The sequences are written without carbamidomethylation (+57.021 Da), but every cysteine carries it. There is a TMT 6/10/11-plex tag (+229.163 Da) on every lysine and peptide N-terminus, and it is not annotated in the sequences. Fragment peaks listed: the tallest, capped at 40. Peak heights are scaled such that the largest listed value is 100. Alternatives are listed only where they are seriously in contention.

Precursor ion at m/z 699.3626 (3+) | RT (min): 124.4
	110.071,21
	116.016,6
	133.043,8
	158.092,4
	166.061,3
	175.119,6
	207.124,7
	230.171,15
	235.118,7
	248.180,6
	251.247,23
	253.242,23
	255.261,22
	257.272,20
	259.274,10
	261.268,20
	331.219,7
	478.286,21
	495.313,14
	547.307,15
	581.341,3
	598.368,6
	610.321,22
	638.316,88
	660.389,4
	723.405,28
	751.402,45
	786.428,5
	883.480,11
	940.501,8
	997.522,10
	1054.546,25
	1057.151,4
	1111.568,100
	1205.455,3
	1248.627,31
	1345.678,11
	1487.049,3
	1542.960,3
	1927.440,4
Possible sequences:
1) TFCIPHGGGGPGMGPIGVR (confidence 0.99)
Modified residues: only the fixed ones
Formula: C89[13C]4H147N26[15N]O24S2
Backbone bonds with an ion: 13 of 18
From protein: Glycine cleavage system P protein (MGAL_10B068987, A0A8B6EPE6)
Residues: 366-384
Species: Mytilus galloprovincialis
Order not shown by the fragments: G12-M13, G14-V18
Identified fragments: 1111.568 = y13; 638.316 = b3; 751.402 = b4; 1248.627 = y14; 723.405 = a4; 1054.546 = y12; 610.321 = a3; 478.286 = b2; 110.071 = immonium H; 230.171 = cleaved tag; 1345.678 = y15; 883.480 = y9; 997.522 = y11; 133.043 = immonium C(cam); 940.501 = y10; 331.219 = b1; 235.118 = int PH; 207.124 = int PH-CO; 175.119 = y1; 598.368 = y6; 786.428 = y8; 158.092 = y1-NH3; 581.341 = y6-NH3

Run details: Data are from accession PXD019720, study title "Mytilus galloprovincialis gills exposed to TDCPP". Organism of origin: Mytilus galloprovincialis. Sample details: run type: fraction series; material: gills; mixed conditions: control, solvent control (acetone) and TDCPP 10 µg/L at 7 and 28 days; extract: high pH reversed-phase peptide fraction; fraction: fraction 8. Proteins were digested with trypsin. Acquisition instrument: LTQ Orbitrap Elite.